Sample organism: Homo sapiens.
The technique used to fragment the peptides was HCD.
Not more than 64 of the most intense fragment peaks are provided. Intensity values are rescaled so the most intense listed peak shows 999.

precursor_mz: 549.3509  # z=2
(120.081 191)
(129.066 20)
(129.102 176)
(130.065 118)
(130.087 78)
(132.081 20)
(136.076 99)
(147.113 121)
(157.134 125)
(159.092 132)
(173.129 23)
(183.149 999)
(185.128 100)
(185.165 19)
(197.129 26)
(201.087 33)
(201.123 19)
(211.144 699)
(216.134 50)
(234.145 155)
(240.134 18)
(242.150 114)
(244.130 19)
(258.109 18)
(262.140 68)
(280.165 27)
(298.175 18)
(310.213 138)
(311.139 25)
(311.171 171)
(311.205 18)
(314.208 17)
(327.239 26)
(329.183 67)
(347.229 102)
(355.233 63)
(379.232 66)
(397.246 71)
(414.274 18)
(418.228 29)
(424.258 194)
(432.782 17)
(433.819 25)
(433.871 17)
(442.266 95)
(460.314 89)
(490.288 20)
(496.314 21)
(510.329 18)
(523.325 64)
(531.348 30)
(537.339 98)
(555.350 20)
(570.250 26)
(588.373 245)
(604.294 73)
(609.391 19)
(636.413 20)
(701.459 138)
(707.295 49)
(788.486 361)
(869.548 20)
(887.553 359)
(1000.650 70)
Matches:
- PLVSIGALISK [99%]
Modifications: none
Theoretical neutral mass: 1096.6856 Da
Share of listed intensity explained: 71%
Taxon: Homo sapiens
Precursor neutral mass: 1096.687 Da
Order taken from the database: none
Assigned peaks:
147.113: y1
234.145: y2
347.229: y3
460.314: y4
531.348: y5
588.373: y6
701.459: y7
788.486: y8
887.553: y9
1000.650: y10
211.144: b2
310.213: b3
397.246: b4
510.329: b5
129.102: y1-H2O
130.087: y1-NH3
216.134: y2-H2O
869.548: y9-H2O
379.232: b4-H2O
183.149: a2
129.066: internal GA
157.134: internal AL-CO
173.129: internal SI-CO
185.128: internal AL
201.123: internal SI
242.150: internal IGA
314.208: internal LIS
329.183: internal SIGA
355.233: internal IGAL